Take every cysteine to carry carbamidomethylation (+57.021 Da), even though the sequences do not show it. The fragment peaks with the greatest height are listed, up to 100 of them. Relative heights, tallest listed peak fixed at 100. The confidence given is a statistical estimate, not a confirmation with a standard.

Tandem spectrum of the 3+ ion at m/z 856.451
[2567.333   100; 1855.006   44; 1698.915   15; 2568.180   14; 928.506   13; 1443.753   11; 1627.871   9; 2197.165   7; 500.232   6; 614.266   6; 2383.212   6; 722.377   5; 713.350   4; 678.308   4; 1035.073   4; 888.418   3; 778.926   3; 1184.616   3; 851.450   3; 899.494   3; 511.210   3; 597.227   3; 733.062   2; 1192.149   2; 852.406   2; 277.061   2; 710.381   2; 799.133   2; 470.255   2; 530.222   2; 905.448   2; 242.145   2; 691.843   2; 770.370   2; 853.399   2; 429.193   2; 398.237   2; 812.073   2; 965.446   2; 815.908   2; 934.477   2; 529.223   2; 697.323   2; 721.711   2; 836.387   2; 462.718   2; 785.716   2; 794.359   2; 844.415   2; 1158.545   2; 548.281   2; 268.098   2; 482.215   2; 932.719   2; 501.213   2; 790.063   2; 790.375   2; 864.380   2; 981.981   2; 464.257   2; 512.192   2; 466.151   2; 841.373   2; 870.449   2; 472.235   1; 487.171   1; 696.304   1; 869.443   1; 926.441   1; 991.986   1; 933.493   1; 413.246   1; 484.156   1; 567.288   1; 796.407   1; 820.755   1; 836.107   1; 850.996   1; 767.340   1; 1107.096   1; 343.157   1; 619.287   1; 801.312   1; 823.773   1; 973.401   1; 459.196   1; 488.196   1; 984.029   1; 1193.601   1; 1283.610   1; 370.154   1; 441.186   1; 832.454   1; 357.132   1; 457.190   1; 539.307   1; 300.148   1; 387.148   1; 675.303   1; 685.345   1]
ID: ALGEENVGVAALPTINIGGKDCQLK
Conf.: highly likely
Modifications: only the fixed ones
Elemental formula: C110H187N31O37S
Theoretical neutral mass: 2566.3425 Da
Explained intensity: 59%
Bond coverage: 11 of 24
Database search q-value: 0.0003
Precursor neutral mass: 2566.331 Da
Fragment ions: 548.281 is y4; 905.448 is y8; 1443.753 is y13; 722.377 is y13(2+); 778.926 is y14(2+); 1627.871 is y15; 1698.915 is y16; 899.494 is y17(2+); 1855.006 is y18; 2197.165 is y21; 2383.212 is y23; 500.232 is b5; 713.350 is b7; 770.370 is b8; 869.443 is b9; 888.418 is y8-NH3; 482.215 is b5-H2O; 852.406 is b9-NH3; 472.235 is a5; 685.345 is a7; 2567.333 is prec; 398.237 is INIG internal; 870.449 is b9 M+1

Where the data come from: Digestion was done with trypsin.